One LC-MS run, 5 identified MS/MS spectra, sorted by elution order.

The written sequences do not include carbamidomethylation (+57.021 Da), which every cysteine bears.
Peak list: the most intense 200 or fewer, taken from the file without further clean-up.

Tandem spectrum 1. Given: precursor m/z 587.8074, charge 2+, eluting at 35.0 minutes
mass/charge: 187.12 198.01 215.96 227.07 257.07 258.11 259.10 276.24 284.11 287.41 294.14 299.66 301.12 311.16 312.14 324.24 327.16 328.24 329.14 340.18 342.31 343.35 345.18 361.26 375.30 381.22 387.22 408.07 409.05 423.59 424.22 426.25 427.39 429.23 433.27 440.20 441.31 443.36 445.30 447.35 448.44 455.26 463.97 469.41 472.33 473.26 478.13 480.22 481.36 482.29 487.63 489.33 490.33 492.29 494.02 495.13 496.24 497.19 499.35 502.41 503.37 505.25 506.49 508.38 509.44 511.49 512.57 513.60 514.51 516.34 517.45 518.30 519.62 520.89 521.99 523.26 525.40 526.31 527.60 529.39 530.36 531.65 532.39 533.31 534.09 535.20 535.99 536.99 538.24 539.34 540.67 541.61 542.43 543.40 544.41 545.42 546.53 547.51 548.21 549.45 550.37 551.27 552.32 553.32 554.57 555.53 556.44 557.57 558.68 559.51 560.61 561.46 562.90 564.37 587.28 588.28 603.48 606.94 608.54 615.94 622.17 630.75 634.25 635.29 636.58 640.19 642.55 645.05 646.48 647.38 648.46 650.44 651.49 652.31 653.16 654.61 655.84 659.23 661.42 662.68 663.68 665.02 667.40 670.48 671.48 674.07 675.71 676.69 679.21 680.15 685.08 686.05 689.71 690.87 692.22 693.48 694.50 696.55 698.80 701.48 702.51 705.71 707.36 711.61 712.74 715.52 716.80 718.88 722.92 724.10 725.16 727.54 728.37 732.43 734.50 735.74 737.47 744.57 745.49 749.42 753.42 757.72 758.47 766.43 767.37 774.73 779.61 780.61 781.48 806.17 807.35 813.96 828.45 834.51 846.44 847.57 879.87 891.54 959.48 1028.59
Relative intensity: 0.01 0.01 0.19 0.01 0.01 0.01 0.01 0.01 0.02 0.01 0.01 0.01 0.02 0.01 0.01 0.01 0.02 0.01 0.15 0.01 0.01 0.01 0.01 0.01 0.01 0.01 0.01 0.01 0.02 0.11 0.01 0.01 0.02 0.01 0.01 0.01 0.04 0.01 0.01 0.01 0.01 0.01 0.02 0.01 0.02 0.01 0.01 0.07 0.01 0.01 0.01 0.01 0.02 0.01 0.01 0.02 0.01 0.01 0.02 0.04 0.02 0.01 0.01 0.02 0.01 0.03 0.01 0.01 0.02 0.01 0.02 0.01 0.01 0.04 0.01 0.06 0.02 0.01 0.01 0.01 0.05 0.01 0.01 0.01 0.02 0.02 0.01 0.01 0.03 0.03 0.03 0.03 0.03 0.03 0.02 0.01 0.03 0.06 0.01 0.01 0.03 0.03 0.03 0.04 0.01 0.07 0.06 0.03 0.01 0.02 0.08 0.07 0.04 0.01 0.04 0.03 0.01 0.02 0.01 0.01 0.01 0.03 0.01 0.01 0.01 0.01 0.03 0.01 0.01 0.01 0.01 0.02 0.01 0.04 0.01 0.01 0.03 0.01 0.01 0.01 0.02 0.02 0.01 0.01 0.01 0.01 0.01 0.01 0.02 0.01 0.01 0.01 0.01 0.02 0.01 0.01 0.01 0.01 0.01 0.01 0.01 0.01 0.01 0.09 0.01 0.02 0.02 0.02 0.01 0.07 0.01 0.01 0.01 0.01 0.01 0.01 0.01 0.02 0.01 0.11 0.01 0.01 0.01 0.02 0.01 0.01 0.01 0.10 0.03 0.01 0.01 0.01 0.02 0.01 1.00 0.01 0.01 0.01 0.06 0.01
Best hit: TNIPPETFQK - very strong, 99%
Precursor mass error: -2.3 ppm
Matched intensity: 33%
Source protein: Arf-GAP with SH3 domain, ANK repeat and PH domain-containing protein 1 (Asap1, Q9QWY8)
Protein's organism: Mus musculus
Measured neutral mass: 1173.600 Da
Matched peaks: 846.44 (y7), 215.96 (b2), 329.14 (b3), 423.59 (y7++), 749.42 (y6), 480.22 (y8++), 959.48 (y8), 828.45 (y7-H2O), 847.57 (y7 M+1)

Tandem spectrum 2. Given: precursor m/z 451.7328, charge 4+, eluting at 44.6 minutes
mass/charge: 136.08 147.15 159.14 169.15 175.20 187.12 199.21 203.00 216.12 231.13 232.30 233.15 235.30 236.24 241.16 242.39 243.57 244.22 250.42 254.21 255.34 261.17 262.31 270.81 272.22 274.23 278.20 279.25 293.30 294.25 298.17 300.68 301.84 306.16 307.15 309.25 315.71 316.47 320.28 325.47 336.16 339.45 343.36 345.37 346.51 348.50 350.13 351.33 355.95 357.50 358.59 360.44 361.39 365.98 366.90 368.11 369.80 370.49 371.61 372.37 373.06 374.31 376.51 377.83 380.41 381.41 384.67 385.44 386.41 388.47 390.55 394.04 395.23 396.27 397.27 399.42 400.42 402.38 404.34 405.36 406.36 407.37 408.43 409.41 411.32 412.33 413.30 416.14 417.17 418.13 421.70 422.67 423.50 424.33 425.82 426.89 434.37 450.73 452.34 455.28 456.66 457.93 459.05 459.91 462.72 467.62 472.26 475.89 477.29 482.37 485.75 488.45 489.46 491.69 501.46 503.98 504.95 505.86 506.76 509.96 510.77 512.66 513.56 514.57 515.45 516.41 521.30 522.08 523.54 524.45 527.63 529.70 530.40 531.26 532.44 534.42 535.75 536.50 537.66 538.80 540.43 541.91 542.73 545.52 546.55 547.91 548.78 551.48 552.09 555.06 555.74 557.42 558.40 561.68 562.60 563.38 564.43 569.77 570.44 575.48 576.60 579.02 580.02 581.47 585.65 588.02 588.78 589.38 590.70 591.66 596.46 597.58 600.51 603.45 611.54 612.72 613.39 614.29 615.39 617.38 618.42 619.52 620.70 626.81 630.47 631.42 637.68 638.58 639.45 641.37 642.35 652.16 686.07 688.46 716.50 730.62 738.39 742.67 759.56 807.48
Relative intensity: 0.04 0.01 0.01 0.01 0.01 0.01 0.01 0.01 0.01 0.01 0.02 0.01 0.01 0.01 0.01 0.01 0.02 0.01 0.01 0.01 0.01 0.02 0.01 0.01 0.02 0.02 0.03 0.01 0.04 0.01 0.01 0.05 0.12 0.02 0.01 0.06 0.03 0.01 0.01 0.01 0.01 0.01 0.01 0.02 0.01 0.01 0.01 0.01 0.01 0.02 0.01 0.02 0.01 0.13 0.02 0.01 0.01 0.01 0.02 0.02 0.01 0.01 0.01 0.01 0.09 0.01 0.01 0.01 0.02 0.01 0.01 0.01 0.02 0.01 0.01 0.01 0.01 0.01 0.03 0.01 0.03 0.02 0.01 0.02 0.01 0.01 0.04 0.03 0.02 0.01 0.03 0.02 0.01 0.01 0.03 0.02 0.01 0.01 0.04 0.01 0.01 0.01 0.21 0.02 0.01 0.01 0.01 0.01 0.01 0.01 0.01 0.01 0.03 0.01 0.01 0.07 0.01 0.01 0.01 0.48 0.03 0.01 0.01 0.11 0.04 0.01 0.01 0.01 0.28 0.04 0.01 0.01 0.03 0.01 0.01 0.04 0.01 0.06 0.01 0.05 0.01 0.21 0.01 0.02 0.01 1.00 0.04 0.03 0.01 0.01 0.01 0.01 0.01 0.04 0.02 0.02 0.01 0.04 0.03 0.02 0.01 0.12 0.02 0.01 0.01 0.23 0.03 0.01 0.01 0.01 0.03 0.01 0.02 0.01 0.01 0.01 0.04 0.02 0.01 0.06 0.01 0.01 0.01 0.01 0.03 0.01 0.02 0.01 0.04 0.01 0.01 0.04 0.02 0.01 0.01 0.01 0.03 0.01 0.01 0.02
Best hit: YNRPVEEWLQEKGR - very strong, 99%
Precursor mass error: -2.4 ppm
Matched intensity: 46%
Measured neutral mass: 1802.902 Da
Matched peaks: 547.91 (y13+++), 509.96 (y12+++), 523.54 (y8++), 588.02 (y9++), 459.05 (y7++), 365.98 (y6++), 579.02 (y9-H2O++), 514.57 (y8-H2O++ or y8-NH3++), 380.41 (b6++), 617.38 (y5), 630.47 (b5), 278.20 (b2), 618.42 (y5 M+1), 631.42 (b5 M+1)

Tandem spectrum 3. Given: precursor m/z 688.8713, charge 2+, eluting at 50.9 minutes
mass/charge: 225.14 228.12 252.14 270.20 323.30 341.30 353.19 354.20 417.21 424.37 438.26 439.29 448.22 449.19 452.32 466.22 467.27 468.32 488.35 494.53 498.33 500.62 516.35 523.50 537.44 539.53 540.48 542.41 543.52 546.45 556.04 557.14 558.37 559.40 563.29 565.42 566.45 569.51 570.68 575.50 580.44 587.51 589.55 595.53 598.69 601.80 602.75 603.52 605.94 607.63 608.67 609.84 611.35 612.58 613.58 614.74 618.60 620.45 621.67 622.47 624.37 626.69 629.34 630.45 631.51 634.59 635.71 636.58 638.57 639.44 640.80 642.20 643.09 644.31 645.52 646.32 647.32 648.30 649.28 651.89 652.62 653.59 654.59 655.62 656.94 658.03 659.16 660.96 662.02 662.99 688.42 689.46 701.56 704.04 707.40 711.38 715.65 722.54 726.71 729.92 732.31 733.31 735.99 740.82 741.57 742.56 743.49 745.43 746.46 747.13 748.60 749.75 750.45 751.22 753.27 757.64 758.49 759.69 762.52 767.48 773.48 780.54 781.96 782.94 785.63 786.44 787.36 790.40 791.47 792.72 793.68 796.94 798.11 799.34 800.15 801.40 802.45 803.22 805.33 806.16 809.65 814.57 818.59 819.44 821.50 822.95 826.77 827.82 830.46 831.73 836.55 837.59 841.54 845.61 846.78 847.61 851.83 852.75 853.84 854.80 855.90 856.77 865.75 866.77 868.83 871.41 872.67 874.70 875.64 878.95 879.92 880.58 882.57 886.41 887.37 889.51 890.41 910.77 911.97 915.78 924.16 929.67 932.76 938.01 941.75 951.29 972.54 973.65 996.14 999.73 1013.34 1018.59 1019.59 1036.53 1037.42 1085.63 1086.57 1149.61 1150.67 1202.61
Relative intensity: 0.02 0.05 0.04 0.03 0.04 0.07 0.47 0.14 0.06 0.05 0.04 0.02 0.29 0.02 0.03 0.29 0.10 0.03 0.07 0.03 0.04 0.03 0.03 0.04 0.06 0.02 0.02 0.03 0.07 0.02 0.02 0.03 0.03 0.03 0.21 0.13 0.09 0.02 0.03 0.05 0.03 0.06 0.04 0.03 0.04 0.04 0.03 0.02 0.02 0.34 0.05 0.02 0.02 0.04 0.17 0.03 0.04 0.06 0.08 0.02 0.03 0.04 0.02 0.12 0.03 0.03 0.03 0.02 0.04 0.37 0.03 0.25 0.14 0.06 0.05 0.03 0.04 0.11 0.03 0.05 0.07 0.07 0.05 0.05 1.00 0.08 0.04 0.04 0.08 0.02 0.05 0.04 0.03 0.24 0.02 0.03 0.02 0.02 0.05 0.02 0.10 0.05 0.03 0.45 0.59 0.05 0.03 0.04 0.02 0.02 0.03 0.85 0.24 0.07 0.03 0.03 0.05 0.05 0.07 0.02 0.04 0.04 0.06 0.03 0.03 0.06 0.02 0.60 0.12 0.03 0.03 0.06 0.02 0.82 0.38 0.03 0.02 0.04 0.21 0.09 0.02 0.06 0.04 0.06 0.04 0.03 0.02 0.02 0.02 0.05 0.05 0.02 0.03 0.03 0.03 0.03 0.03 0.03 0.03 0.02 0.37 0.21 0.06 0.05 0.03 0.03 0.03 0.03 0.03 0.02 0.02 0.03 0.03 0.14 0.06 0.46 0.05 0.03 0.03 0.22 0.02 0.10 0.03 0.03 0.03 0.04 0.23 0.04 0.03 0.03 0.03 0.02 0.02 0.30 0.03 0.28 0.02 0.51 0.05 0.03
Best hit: VKLM[+15.9949]VNLDCIR - very strong, 99%
Precursor mass error: -2.6 ppm
Matched intensity: 20%
Measured neutral mass: 1375.728 Da
Matched peaks: 790.40 (y6), 1149.61 (y9), 889.51 (y7), 639.44 (y10++), 1036.53 (y8), 448.22 (y3), 563.29 (y4), 791.47 (y6 M+1), 630.45 (y10-H2O++), 929.67 (b8), 488.35 (b4), 341.30 (b3), 814.57 (b7), 1150.67 (y9 M+1), 890.41 (y7 M+1), 323.30 (b3-H2O), 1037.42 (y8 M+1), 449.19 (y3 M+1)

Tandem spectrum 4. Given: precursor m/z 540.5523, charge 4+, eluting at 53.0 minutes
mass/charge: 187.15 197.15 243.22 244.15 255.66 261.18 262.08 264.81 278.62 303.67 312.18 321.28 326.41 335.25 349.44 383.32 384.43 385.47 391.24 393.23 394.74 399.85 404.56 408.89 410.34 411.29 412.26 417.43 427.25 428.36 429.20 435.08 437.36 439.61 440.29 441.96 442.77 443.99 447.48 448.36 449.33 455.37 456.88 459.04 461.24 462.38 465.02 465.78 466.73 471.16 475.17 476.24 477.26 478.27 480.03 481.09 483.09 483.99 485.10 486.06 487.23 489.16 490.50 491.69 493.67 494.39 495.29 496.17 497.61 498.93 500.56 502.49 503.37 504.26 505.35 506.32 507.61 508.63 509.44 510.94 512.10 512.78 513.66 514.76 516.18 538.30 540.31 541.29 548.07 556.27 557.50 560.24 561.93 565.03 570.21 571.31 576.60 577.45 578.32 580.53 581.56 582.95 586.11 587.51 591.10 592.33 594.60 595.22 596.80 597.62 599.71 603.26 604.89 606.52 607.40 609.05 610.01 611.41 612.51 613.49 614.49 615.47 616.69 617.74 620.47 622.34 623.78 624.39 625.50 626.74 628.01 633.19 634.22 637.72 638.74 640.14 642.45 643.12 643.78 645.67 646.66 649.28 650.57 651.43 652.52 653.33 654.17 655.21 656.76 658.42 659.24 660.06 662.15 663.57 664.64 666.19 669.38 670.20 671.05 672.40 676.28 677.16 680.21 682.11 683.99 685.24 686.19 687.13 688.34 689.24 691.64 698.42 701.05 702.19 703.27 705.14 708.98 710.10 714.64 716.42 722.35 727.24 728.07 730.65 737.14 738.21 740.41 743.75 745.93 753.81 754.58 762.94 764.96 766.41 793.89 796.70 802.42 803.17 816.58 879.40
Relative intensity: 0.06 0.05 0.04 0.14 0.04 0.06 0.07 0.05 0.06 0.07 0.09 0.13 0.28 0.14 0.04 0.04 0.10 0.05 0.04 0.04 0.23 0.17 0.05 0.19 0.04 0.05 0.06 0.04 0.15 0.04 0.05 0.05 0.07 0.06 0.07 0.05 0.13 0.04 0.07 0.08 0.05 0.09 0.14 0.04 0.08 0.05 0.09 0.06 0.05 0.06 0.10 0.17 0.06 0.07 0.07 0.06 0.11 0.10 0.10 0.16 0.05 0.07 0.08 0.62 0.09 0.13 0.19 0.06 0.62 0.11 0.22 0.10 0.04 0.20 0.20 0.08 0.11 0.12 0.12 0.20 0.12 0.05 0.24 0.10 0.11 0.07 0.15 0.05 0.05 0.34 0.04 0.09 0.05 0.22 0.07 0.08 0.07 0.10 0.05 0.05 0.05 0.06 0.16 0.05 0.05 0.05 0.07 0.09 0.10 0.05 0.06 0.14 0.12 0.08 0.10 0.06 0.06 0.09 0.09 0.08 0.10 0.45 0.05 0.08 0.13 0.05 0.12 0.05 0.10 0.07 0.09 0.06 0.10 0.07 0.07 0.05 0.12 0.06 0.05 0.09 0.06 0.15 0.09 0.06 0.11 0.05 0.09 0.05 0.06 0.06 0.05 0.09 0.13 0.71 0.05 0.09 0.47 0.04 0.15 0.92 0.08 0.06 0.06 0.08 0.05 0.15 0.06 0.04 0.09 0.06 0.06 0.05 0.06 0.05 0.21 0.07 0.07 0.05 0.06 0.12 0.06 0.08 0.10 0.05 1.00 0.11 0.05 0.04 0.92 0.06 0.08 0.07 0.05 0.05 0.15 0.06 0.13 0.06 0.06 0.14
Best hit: GRQLTIFNTQAQIAIGGKDK - very strong, 99%
Precursor mass error: -2.7 ppm
Matched intensity: 21%
Measured neutral mass: 2158.180 Da
Matched peaks: 745.93 (y14++), 672.40 (y13++), 497.61 (y14+++), 669.38 (b6), 615.47 (y12++), 556.27 (b5), 565.03 (y11++), 504.26 (y5), 408.89 (b7++), 802.42 (y15++), 455.37 (b4), 688.34 (y7), 262.08 (y2), 670.20 (b6 M+1)

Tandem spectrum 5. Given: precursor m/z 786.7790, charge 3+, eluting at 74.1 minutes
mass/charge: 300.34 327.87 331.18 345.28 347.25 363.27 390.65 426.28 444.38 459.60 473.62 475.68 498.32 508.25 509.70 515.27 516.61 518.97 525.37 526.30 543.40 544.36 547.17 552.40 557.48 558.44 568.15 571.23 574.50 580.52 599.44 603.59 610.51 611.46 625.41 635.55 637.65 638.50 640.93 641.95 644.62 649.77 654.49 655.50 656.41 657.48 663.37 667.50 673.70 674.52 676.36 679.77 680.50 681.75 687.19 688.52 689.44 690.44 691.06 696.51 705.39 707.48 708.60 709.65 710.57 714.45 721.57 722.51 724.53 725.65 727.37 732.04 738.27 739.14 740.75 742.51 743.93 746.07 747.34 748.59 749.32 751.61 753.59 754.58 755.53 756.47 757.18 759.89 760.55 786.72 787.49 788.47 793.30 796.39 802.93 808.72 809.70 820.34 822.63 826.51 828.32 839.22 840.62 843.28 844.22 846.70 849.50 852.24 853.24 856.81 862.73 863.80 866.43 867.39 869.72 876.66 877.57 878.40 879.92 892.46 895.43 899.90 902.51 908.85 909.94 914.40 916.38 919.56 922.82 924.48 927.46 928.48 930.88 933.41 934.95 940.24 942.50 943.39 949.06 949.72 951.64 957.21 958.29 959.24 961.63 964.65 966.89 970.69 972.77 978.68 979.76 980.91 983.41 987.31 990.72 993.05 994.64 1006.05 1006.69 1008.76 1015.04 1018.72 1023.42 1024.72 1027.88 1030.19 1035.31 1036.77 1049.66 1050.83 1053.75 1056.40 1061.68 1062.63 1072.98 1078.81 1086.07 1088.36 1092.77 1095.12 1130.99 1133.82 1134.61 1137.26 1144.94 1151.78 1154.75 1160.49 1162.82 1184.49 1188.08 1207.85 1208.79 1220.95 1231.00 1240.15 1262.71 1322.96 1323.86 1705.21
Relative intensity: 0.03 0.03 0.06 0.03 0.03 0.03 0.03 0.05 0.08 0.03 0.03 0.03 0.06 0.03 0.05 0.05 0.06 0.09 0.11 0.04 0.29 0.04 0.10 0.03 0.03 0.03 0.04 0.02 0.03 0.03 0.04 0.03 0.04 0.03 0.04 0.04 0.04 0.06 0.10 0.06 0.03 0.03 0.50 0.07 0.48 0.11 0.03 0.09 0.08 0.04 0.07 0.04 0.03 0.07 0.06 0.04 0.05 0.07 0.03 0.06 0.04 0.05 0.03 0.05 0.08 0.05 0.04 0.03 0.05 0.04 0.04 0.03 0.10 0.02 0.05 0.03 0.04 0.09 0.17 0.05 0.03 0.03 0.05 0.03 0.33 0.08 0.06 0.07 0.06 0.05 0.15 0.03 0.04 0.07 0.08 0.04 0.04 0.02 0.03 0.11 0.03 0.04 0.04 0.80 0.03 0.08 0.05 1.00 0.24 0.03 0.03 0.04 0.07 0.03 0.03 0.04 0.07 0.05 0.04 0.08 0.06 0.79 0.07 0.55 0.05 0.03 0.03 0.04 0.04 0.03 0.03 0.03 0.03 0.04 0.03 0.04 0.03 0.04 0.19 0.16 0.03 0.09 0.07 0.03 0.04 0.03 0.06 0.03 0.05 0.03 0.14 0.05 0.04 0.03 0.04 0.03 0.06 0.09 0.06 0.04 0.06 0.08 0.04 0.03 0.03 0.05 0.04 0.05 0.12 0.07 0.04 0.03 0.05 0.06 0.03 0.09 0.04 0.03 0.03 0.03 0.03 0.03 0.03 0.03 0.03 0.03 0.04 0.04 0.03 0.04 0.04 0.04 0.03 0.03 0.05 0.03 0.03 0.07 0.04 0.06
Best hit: SGGELVIPLLVEDPLATPPIATR - very strong, 99%
Precursor mass error: -2.3 ppm
Matched intensity: 46%
Source protein: Neurexin-3 (Nrxn3, A0A8I6GKL9)
Protein's organism: Rattus norvegicus
Measured neutral mass: 2357.315 Da
Matched peaks: 852.24 (y16++), 843.28 (y16-H2O++), 899.90 (y17-H2O++), 908.85 (y17++), 654.49 (y6), 656.41 (b7), 755.53 (y7), 543.40 (b6), 949.06 (y18-H2O++), 747.34 (y14++), 979.76 (b10), 826.51 (y8), 525.37 (b6-H2O), 657.48 (b7 M+1), 640.93 (y12++), 518.97 (y10++), 1078.81 (b11), 756.47 (y7 M+1), 444.38 (b5), 655.50 (y6 M+1), 331.18 (b4), 1036.77 (y10), 753.59 (b8), 980.91 (b10 M+1), 544.36 (b6 M+1), 1207.85 (b12), 526.30 (b6-H2O M+1), 557.48 (y5), 1151.78 (y11), 754.58 (b8 M+1), 347.25 (y3), 1208.79 (b12 M+1)

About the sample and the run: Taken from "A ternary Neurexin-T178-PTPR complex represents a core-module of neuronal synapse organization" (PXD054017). The study covers Mus musculus and Rattus norvegicus. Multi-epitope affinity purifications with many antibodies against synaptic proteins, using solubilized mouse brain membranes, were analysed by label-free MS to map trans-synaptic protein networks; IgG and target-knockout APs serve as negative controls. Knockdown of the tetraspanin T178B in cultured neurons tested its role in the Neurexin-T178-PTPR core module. Conditions of this sample: material: brain membrane fraction; treatment: affinity purification with anti-NRX3; method: Orbitrap Elite, CID top10. Digest: trypsin. Fragmentation method: CID. Fragment masses are of low resolution, good to about 0.5 m/z.